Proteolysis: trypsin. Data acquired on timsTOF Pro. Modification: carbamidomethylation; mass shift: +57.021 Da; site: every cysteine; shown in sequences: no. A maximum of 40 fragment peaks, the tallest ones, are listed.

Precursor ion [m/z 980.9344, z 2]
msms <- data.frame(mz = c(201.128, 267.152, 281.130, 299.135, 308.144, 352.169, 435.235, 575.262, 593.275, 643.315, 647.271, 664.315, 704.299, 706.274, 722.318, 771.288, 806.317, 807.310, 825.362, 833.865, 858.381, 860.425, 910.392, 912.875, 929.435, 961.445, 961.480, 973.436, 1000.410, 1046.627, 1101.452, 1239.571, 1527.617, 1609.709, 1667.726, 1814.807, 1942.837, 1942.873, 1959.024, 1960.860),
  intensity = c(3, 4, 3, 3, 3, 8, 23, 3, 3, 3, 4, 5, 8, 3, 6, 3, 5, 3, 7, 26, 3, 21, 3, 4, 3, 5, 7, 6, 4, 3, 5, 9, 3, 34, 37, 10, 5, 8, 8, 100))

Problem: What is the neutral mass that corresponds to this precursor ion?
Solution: Evaluating 2 × (m/z − 1.00728) gives 1959.854 Da.

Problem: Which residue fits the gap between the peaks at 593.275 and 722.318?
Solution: The spacing of 129.043 matches glutamate (E), whose residue mass is 129.043.

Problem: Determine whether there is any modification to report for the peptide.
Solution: Nope.

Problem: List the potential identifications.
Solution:
1) FFGPGSEYDTPVNDPYR (confident, 99%)

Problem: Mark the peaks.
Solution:
267.152,a2
299.135,internal GPGS
352.169,b3
435.235,y3
575.262,b6-H2O
593.275,b6
647.271,y5-NH3
664.315,y5
704.299,b7-H2O
722.318,b7
825.362,y15-NH3++
833.865,y15++
860.425,y7
961.480,y8
1000.410,b9
1101.452,b10
1239.571,y10
1609.709,y14

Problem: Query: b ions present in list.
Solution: b3, b6, b7, b9 and b10.